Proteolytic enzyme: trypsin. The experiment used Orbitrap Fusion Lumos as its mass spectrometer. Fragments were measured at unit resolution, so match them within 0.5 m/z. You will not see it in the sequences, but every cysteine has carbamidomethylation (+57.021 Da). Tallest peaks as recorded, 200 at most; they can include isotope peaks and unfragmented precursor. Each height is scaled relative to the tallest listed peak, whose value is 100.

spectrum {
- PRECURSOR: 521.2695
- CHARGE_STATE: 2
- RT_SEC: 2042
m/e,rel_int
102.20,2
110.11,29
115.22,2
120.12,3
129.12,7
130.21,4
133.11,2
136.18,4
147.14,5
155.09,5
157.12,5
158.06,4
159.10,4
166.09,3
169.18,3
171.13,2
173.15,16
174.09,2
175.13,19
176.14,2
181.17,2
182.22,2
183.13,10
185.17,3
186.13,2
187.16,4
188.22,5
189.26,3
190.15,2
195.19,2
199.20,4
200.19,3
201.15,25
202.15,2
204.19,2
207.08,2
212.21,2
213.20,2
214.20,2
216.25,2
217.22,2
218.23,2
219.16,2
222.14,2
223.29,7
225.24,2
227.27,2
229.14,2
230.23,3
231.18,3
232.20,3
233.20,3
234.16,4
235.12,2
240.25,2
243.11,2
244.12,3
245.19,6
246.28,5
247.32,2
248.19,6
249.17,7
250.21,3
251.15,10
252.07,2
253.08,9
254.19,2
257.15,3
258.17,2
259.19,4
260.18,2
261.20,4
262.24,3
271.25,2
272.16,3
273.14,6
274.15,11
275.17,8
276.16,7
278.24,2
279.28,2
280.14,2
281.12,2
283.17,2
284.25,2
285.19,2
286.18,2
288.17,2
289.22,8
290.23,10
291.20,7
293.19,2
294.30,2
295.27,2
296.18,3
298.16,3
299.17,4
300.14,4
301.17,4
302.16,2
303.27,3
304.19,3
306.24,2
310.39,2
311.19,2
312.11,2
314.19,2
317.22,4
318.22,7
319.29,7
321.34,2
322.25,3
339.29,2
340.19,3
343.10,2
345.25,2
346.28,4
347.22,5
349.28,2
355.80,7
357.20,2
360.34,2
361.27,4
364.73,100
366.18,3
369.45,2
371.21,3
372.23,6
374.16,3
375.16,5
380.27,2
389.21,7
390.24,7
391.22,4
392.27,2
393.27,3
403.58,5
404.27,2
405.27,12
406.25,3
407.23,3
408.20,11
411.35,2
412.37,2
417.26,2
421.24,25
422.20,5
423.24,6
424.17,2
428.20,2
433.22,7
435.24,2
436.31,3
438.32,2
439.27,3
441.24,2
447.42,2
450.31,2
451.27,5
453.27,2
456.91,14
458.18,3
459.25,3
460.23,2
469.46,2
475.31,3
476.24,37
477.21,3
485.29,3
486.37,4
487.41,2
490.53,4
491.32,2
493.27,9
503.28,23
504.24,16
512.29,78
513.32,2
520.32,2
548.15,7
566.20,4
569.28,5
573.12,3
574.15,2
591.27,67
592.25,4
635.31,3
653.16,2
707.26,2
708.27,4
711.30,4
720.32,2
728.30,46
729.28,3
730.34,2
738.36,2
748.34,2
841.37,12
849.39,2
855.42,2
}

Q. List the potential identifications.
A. EALHDSLTR 99%

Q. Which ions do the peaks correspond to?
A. y1 +R = 175.13 | y3 +LT = 389.21 | y4 +S = 476.24 | y5 +D = 591.27 | y6 +H = 728.30 | y6++ = 364.73 | y7 +L = 841.37 | y7++ = 421.24 | y8++ +A = 456.91 | b2 +EA = 201.15 | b4 +LH = 451.27 | b5 +D = 566.20 | b2-H2O = 183.13 | b4-H2O = 433.22 | a2 = 173.15 | a3 = 286.18 | parent-H2O++ = 512.29 | imm. H = 110.11 | y4 isotope = 477.21 | y5 isotope = 592.25 | y6 isotope = 729.28

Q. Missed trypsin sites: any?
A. Zero.

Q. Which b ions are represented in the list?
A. b2, b4 and b5.